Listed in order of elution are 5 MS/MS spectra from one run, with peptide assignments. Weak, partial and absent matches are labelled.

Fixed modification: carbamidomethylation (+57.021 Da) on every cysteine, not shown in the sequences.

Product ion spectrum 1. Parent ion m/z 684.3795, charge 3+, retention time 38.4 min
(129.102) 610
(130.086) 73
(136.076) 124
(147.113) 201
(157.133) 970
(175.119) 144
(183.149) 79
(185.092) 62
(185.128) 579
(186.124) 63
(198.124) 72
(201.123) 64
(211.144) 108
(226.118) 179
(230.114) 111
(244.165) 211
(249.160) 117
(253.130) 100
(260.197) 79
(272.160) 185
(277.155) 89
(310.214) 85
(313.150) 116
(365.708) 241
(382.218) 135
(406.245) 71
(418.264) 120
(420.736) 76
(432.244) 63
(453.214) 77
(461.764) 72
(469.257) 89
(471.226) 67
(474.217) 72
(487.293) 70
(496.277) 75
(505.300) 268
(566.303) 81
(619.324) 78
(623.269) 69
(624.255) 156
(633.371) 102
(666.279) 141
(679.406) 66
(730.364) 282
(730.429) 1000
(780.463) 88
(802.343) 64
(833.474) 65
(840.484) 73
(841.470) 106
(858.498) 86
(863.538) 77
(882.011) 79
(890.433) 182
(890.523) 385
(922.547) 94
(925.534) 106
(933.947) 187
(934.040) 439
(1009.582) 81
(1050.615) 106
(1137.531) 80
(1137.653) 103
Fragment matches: 157.133 [a2]; 129.102 [y1-H2O]; 185.128 [b2]; 505.300 [y5]; 365.708 [y7^2+]; 244.165 [a3]; 147.113 [y1]; 272.160 [b3]; 382.218 [internal PQR]; 418.264 [y4]; 313.150 [internal SPQ]; 260.197 [y2]; 420.736 [y8-H2O^2+]; 130.086 [y1-NH3]; 201.123 [y4-NH3^2+]
Interpretation: ALSPQRPLTTQQPQSGTLK [fairly confident]
Mods: none; Calculated monoisotopic mass: 2050.1171 Da; Protein: Synapsin-2 (SYN2, Q92777); Protein's organism: Homo sapiens

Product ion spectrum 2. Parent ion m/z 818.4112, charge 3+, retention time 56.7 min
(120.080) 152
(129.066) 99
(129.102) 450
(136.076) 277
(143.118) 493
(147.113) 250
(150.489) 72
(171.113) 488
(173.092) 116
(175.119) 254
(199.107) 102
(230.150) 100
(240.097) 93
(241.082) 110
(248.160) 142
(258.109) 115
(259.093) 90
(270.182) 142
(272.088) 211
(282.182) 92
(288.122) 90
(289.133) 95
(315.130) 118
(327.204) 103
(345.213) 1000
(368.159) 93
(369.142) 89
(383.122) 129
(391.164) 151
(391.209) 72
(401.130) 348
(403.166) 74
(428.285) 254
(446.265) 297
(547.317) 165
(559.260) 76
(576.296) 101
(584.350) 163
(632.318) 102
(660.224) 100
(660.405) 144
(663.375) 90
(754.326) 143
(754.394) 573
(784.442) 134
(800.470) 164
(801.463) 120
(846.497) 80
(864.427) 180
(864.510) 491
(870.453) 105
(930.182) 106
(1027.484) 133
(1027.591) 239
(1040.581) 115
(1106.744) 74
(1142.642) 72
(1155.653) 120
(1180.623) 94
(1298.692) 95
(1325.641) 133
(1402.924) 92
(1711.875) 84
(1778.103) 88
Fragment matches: 345.213 [y3]; 143.118 [a2]; 171.113 [b2]; 129.102 [y1-H2O]; 446.265 [y4]; 136.076 [immonium Y]; 147.113 [y1]; 547.317 [y5]; 584.350 [b6]; 120.080 [immonium F]; 660.405 [y6]; 270.182 [b3]; 248.160 [y2]; 315.130 [internal EAGG]; 258.109 [internal EAG]; 327.204 [y3-H2O]; 576.296 [b13-H2O^2+]; 230.150 [y2-H2O]; 240.097 [internal EAG-H2O]; 368.159 [internal YGF]
Interpretation: AVVDKAAEAGGAEEQYGFLTTPTK [fairly confident]
Mods: none; Calculated monoisotopic mass: 2452.2122 Da; Protein: Microtubule-associated protein 1B (MAP1B, P46821); Protein's organism: Homo sapiens

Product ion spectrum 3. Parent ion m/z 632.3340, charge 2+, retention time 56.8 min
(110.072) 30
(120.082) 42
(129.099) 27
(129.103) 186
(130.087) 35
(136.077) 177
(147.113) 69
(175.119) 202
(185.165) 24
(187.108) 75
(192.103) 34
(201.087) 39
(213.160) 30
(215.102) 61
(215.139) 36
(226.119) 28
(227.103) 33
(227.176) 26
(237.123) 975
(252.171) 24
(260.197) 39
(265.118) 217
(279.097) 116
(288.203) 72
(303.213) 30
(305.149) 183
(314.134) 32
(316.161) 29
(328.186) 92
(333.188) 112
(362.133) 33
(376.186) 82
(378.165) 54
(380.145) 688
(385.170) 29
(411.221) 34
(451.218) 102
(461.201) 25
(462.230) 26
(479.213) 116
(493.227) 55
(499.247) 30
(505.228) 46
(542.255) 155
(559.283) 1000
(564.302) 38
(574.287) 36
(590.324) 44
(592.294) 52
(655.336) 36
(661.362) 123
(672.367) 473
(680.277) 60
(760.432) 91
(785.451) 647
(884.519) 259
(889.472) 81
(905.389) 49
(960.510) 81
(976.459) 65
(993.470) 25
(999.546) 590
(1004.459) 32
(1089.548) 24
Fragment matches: 559.283 [y5]; 237.123 [a2]; 380.145 [b3]; 785.451 [y7]; 999.546 [y9]; 672.367 [y6]; 884.519 [y8]; 265.118 [b2]; 175.119 [y1]; 136.077 [immonium Y]; 542.255 [y5-NH3]; 479.213 [b4]; 279.097 [internal YD]; 333.188 [y3]; 451.218 [a4]; 328.186 [internal DVL]; 187.108 [internal DV-CO]; 215.102 [internal DV]; 378.165 [internal YDV]; 592.294 [b5]; 564.302 [a5]; 655.336 [y6-NH3]; 574.287 [b5-H2O]; 227.103 [internal PE]; 362.133 [b3-H2O]; 314.134 [internal PES]; 213.160 [internal VL]; 385.170 [internal PESA]; 316.161 [y3-NH3]; 462.230 [y4]; 227.176 [internal LI]; 461.201 [b4-H2O]; 185.165 [internal VL-CO]; 1089.548 [b10]
Interpretation: TYDVLIPESAR [confident]
Mods: none; Calculated monoisotopic mass: 1262.6507 Da; Protein: Receptor-type tyrosine-protein phosphatase zeta (PTPRZ1, P23471); Protein's organism: Homo sapiens

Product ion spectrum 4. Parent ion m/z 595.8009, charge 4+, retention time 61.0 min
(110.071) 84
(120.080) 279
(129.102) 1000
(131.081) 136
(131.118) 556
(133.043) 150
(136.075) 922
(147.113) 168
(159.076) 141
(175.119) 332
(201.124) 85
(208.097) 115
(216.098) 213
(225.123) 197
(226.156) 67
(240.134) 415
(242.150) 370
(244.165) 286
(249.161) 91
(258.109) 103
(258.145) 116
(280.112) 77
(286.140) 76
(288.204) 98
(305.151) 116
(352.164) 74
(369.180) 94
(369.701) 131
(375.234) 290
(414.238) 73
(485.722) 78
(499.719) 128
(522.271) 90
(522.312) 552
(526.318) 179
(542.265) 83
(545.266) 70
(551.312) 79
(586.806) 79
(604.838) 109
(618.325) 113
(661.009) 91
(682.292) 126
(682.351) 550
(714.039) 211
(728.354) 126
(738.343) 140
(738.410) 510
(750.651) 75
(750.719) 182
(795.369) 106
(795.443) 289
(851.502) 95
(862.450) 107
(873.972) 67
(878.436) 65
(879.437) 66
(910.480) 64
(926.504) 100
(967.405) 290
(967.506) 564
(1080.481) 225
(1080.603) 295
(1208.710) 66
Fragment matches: 522.312 [y4]; 242.150 [b2]; 175.119 [y1]; 375.234 [y3]; 120.080 [immonium F]; 225.123 [b2-NH3]; 133.043 [immonium C(cam)]; 604.838 [y10^2+]; 288.204 [y2]
Interpretation: LQSAEKEEQEKLGDICFSLR [fairly confident]
Mods: only the fixed ones; Calculated monoisotopic mass: 2379.1740 Da; Protein: Synaptotagmin-1 (SYT1, P21579); Protein's organism: Homo sapiens

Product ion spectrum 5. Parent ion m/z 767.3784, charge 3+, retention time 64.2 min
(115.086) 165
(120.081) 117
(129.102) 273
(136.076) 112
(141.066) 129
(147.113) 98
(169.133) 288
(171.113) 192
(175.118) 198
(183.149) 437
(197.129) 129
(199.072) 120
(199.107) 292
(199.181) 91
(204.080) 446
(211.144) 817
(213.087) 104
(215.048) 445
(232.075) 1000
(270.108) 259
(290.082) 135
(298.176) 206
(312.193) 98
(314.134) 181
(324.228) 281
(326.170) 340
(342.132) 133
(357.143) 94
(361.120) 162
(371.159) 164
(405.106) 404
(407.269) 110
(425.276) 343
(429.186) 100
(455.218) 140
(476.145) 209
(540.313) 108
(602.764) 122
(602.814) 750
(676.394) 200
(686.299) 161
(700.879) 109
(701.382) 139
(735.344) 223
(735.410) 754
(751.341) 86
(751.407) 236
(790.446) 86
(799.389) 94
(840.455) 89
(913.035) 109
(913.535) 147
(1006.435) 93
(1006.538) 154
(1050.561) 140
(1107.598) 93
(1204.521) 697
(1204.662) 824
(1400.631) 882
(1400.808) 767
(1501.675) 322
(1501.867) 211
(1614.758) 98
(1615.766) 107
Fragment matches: 232.075 [b2]; 204.080 [a2]; 129.102 [y1-H2O]; 476.145 [b4]; 361.120 [b3]; 120.081 [immonium F]; 147.113 [y1]
Interpretation: ACEDPLITPVPTSENPFREK [tentative]

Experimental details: organism=Homo sapiens. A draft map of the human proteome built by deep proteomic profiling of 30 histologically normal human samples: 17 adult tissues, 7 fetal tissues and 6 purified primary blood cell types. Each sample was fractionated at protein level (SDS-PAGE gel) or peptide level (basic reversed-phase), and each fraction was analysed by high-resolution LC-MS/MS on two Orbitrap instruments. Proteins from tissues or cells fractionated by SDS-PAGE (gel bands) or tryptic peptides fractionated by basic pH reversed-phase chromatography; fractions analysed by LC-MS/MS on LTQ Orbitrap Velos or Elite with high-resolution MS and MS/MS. Recorded for this sample: clinical group: histologically normal; time: adult; material: frontal cortex; extract: basic reversed-phase peptide fractionation; method: basic reversed-phase fractionation, LTQ Orbitrap Elite; fraction: 20. Method used for fragmentation: HCD.